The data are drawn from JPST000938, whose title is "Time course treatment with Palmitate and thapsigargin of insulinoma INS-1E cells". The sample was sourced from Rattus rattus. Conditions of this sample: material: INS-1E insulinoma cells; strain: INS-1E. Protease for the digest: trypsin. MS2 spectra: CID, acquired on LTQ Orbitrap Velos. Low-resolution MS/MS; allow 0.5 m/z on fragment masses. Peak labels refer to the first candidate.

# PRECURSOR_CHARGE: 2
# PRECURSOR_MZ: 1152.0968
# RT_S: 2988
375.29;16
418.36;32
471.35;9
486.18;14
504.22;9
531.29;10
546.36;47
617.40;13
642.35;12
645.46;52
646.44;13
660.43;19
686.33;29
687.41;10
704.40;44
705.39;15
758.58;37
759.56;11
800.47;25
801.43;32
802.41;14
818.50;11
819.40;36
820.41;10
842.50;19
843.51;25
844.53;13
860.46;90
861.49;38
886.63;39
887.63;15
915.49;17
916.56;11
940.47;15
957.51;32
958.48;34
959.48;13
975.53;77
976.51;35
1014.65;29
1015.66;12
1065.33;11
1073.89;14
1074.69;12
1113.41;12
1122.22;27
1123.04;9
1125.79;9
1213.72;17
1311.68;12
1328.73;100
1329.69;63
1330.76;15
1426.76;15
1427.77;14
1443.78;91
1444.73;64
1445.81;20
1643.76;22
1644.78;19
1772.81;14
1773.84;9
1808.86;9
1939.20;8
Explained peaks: {"375.29": "y3", "531.29": "y4", "660.43": "y5", "860.46": "y7", "975.53": "y8", "418.36": "b1", "546.36": "b2", "645.46": "b3", "758.58": "b4", "886.63": "b5", "1014.65": "b6", "1213.72": "b8", "1328.73": "b9", "1443.78": "b10", "1643.76": "b12", "1772.81": "b13", "642.35": "y5-18", "842.50": "y7-18", "843.51": "y7-17", "958.48": "y8-17", "1125.79": "b7-17", "1311.68": "b9-17", "1426.76": "b10-17", "617.40": "a3", "646.44": "b3 M+1", "759.56": "b4 M+1", "844.53": "y7-17 M+1", "861.49": "y7 M+1", "887.63": "b5 M+1", "959.48": "y8-17 M+1", "976.51": "y8 M+1", "1015.66": "b6 M+1", "1329.69": "b9 M+1", "1427.77": "b10-17 M+1", "1444.73": "b10 M+1", "1644.78": "b12 M+1", "1773.84": "b13 M+1"}
Peptide call: [iTRAQ8plex]-IQVLQQQADDAEERAER
Posterior probability: 99%
Precursor mass error: -1.3 ppm